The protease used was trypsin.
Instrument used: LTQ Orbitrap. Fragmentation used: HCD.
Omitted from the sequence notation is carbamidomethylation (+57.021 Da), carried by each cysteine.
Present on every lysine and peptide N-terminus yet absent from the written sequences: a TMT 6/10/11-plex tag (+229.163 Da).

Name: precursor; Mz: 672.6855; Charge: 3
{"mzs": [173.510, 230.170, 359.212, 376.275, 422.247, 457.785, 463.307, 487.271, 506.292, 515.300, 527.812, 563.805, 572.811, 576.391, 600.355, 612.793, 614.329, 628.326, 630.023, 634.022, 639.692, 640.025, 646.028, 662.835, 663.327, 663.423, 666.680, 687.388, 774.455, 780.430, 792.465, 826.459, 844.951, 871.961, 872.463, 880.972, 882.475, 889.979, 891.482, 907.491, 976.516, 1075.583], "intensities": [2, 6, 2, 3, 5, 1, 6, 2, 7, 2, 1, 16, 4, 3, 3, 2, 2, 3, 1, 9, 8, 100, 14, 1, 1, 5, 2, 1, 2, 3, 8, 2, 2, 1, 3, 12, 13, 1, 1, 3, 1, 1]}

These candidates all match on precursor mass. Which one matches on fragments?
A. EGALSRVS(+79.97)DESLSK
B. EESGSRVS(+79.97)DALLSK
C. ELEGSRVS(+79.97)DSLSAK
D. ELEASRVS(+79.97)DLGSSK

Option A, EGALSRVS(+79.97)DESLSK. b and y ions with a match: 12 for A, 4 for B, 2 for C and 3 for D.

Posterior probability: 99%
Interpreted peaks: 230.17 = tag ion | 359.21 = b1 | 376.28 = y1 | 422.25 = b6^2+ | 463.31 = y2 | 487.27 = b3 | 506.29 = b8-H3PO4^2+ | 563.81 = b9-H3PO4^2+ | 576.39 = y3 | 600.36 = b4 | 612.79 = b9^2+ | 628.33 = b10-H3PO4^2+ | 640.03 = parent-H3PO4^3+ | 663.42 = y4 | 666.68 = parent-H2O^3+ | 687.39 = b5 | 774.46 = y5-H2O | 780.43 = y13-H3PO4^2+ | 792.47 = y5 | 826.46 = b6-NH3 | 907.49 = y6 | 976.52 = y7-H3PO4 | 1075.58 = y8-H3PO4